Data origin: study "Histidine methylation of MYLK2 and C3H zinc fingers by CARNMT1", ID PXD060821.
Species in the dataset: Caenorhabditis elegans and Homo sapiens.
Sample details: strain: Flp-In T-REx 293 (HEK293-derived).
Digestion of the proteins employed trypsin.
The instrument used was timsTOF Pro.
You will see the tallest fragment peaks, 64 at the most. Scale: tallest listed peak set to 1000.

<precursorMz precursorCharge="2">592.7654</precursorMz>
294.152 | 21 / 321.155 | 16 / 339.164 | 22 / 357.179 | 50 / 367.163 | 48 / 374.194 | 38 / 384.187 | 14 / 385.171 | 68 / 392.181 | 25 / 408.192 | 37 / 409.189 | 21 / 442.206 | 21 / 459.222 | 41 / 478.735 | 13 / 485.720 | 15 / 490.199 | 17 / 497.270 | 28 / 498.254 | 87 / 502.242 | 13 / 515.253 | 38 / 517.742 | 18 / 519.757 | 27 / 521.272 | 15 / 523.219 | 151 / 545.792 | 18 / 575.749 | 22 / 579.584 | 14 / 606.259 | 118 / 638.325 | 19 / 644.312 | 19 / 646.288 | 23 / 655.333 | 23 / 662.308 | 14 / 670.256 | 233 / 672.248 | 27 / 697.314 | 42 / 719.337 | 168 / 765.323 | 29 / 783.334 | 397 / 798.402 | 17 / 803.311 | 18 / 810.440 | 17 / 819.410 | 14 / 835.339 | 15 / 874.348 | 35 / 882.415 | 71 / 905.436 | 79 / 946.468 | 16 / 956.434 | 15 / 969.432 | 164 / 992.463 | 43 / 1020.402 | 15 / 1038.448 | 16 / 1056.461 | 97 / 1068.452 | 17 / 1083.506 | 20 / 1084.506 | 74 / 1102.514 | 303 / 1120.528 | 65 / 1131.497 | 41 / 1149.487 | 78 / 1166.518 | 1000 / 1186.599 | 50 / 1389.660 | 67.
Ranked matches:
* QSSVLM[Oxidation]DNM[Oxidation]K, almost certain
PTMs: oxidation on M6 and oxidation on M9; Elemental formula: C46H81N13O19S2; Monoisotopic mass: 1183.5213 Da; Precursor error: -4.3 ppm; Share of listed intensity explained: 44%; From protein: Centromere protein H (CENPH, Q9H3R5); Species: Homo sapiens; Residues whose order the peaks leave open: M9-K10
Labelled peaks: 294.15 (y2), 408.19 (y3), 523.22 (y4), 670.26 (y5), 783.33 (y6), 882.42 (y7), 969.43 (y8), 1056.46 (y9), 662.31 (b6), 459.22 (y4-CH4SO), 606.26 (y5-CH4SO), 719.34 (y6-CH4SO), 765.32 (y6-H2O), 905.44 (y8-CH4SO), 1038.45 (y9-H2O), 384.19 (b4-H2O), 385.17 (b4-NH3), 497.27 (b5-H2O), 498.25 (b5-NH3), 644.31 (b6-H2O), 874.35 (b8-NH3), 1020.40 (b9-H2O), 490.20 (internal LM[Oxidation]DN)